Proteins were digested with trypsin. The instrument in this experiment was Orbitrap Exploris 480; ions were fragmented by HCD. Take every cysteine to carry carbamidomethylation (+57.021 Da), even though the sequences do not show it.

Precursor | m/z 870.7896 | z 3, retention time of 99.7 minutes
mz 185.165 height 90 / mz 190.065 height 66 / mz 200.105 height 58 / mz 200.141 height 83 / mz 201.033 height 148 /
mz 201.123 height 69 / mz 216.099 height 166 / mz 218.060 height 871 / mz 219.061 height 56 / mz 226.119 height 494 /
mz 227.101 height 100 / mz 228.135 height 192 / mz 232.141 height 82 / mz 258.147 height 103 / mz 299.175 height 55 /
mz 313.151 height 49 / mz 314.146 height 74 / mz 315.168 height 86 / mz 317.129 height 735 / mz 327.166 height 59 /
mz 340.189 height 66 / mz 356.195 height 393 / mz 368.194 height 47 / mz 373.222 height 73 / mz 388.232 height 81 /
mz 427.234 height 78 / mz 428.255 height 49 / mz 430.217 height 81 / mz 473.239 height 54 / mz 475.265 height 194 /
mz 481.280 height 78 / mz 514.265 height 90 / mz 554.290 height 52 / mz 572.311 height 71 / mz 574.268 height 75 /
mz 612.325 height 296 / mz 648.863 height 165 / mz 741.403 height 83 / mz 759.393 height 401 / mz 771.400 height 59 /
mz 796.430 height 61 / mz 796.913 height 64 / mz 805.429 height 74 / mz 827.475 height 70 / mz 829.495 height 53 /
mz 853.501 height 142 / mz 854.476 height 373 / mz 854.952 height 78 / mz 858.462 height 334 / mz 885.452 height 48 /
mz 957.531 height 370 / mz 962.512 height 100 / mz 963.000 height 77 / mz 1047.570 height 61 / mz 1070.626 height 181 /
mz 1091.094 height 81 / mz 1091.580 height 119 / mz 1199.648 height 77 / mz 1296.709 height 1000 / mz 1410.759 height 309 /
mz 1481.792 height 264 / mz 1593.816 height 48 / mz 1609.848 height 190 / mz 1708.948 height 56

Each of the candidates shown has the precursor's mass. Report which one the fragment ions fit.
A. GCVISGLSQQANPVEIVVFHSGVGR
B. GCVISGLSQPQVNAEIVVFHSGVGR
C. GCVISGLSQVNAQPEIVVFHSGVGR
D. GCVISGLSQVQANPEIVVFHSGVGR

D

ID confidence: 99%
Peaks accounted for: 232.141 y2+ +GR | 388.232 y4+ +GV | 475.265 y5+ +S | 612.325 y6+ +H | 759.393 y7+ +F | 858.462 y8+ +V | 957.531 y9+ +V | 1070.626 y10+ +I | 1199.648 y11+ +E | 1296.709 y12+ +P | 648.863 y12++ | 1410.759 y13+ +N | 1481.792 y14+ +A | 741.403 y14++ | 1609.848 y15+ +Q | 805.429 y15++ | 854.952 y16++ +V | 962.512 y18++ +SQ | 1047.570 y20++ +GL | 1091.094 y21++ +S | 218.060 b2+ +GC | 317.129 b3+ +V | 430.217 b4+ +I | 574.268 b6+ +SG | 796.430 y15-H2O++ | 796.913 y15-NH3++ | 190.065 a2+ | 200.105 int QA | 200.141 int QV-CO | 201.123 int IS | 216.099 int SQ | 228.135 int QV | 258.147 int ISG | 299.175 int VQA | 314.146 int QAN | 315.168 int SQV | 340.189 int PEI | 356.195 int QVQ | 427.234 int QVQA | 428.255 int LSQV